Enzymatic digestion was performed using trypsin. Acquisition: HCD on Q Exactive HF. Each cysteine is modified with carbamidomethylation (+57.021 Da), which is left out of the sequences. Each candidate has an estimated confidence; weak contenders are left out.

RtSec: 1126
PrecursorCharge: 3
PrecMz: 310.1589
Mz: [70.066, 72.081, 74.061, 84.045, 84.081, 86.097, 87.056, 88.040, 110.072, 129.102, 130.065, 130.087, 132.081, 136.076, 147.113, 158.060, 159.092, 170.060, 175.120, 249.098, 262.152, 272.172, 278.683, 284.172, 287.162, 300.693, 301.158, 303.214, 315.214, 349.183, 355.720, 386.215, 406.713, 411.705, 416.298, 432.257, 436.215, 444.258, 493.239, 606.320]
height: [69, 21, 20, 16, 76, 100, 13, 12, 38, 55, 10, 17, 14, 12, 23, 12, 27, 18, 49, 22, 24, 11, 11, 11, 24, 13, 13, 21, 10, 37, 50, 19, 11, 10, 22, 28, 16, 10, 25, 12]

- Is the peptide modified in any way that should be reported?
  No, there is none to report.

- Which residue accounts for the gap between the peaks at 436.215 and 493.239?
  The gap is 57.024, which matches glycine (G), residue mass 57.021.

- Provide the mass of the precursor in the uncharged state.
  By the relation M = (m/z − 1.00728) × 3, M is 927.455 Da.

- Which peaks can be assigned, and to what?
  84.045,immonium Q-NH3
86.097,immonium L/I
110.072,immonium H
175.120,y1
262.152,y2
349.183,y3
436.215,y4
493.239,y5
606.320,y6

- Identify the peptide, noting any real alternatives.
  GQHLGSSSR 0.99

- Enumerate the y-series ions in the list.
  y1, y2, y3, y4, y5 and y6.